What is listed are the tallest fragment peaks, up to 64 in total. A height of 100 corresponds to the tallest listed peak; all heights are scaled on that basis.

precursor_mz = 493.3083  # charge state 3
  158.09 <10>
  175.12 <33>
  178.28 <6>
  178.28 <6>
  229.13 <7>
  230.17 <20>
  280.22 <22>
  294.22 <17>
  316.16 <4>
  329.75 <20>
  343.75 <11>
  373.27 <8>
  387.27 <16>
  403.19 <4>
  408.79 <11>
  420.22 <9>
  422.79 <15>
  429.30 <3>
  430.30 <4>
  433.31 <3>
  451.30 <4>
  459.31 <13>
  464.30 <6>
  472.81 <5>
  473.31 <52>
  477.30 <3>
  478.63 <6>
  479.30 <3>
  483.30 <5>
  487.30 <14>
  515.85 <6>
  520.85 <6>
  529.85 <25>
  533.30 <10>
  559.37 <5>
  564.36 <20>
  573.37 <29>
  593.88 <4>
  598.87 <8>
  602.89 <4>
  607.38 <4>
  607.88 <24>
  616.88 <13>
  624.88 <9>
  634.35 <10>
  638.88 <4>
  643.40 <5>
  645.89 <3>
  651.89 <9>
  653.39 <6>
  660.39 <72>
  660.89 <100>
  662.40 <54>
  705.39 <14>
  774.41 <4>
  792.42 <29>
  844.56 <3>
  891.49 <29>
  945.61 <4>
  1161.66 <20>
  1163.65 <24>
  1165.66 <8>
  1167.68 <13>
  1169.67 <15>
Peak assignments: 158.09 [y1-NH3], 175.12 [y1], 229.13 [y2-NH3], 230.17 [cleaved tag], 294.22 [b1++], 316.16 [y3-NH3], 343.75 [b2++], 387.27 [b3++], 403.19 [y4-NH3], 420.22 [y4], 422.79 [b4++], 464.30 [b5-H2O++], 473.31 [b5++], 487.30 [prec-H2O+++], 520.85 [b6-H2O++], 529.85 [b6++], 533.30 [y5], 564.36 [b7-H2O++], 573.37 [b7++], 607.88 [b8-H2O++], 616.88 [b8++], 634.35 [y6], 643.40 [b9-H2O++], 705.39 [y7], 774.41 [y8-H2O], 792.42 [y8], 844.56 [b4], 891.49 [y9], 945.61 [b5]
Possible peptides: {"[TMT6plex]-K[TMT6plex]VSATLSSAR": 0.99}
PTMs: a TMT 6/10/11-plex tag on the N-terminus and a TMT 6/10/11-plex tag on K1 | Calculated mass: 1476.9030 Da | Precursor mass error: +0.1 ppm | Bonds covered: 9 of 9 | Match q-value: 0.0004 | Termini: one end was not made by the enzyme | Residues whose order the peaks leave open: none

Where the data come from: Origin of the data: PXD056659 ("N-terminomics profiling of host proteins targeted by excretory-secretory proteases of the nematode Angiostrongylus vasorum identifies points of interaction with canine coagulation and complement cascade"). Species listed for the study: Canis lupus familiaris and Angiostrongylus vasorum. Conditions of this sample: material: serum; health: healthy; tmt channels: Angiostrongylus vasorum ESP-treated and PBS control, 5 dogs each; extract: post-polymer N-terminal peptides (TAILS). Digestion protease: trypsin. The fragmentation method was HCD, and the measurements were made on Orbitrap Fusion Lumos.